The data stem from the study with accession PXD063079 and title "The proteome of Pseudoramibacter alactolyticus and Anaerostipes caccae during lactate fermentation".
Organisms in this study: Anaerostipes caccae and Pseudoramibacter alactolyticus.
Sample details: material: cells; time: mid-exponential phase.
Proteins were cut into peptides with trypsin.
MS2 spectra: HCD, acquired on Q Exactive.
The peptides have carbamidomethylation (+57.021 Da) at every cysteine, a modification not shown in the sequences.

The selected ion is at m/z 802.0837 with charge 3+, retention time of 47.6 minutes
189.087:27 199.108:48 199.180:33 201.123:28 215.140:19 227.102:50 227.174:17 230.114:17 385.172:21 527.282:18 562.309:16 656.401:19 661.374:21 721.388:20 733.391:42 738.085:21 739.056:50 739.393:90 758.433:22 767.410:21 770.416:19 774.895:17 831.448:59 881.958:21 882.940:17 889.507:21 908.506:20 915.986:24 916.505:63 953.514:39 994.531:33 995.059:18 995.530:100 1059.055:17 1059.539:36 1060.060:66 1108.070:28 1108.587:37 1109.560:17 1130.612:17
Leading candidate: TSPEGTGIIAGGP(+15.99)SRDVLELAGYK [outside chance]
Neutral mass: 2403.229 Da
Interpreted peaks: {"189.09": "b2", "385.17": "int PEGT", "739.39": "y14^2", "774.90": "y15^2", "831.45": "y16^2", "916.51": "y18^2", "995.53": "y20^2", "1060.06": "y21^2", "1108.59": "y22^2"}